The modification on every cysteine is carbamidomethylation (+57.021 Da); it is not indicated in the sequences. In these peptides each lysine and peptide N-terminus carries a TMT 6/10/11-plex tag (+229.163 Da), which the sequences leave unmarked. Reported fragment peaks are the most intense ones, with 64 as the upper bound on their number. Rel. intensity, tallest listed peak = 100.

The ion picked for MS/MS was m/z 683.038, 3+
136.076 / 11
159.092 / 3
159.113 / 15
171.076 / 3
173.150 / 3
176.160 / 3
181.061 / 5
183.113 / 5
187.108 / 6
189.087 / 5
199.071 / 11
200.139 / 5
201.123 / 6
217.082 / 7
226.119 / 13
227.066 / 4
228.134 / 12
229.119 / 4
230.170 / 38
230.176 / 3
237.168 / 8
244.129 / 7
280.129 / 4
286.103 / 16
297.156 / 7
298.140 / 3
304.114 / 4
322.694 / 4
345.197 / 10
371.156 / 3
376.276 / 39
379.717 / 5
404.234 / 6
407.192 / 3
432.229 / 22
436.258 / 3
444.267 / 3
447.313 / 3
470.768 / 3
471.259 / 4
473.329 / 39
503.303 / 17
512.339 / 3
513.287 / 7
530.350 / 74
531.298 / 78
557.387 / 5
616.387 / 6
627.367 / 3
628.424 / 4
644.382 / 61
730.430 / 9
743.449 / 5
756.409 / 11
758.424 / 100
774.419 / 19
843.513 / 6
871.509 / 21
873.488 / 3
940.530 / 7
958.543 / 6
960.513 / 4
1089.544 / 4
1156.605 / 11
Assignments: y1 +K (376.276), y2 +P (473.329), y2²⁺ (237.168), y3 +G (530.350), y5 +ED (774.419), y6 +V (873.488), y7 +S (960.513), b1 +D (345.197), b2 +S (432.229), b3 +V (531.298), b4 +I (644.382), b5 +N (758.424), b6 +L (871.509), b7 +S (958.543), y3-H2O (512.339), y4-H2O (627.367), y5-H2O (756.409), b3-H2O (513.287), b7-H2O (940.530), b9-H2O (1156.605), a2 (404.234), a3 (503.303), a4 (616.387), a5 (730.430), a6 (843.513), int(SV-CO) (159.113), int(LS-H2O) (183.113), int(SV) (187.108), int(SE-CO) (189.087), int(SE-H2O) (199.071), int(IN-CO) (200.139), int(LS) (201.123), int(SE) (217.082), int(IN) (228.134), int(VE) (229.119), int(SES-H2O) (286.103), int(SES) (304.114), cleaved tag (230.170)
Proposed peptide: DSVINLSESVEDGPK
Chance of being right: 99%
Mods: only the fixed ones | Formula: C82[13C]8H149N19[15N]2O32 | Matched intensity: 85% | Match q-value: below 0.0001 | Protein's organism: Homo sapiens

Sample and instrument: The origin of the sample is Homo sapiens. Sample conditions: run type: fraction series; material: cells; fraction: 2. Digestion enzyme: trypsin. Acquisition details: instrument Q Exactive HF, fragmentation HCD.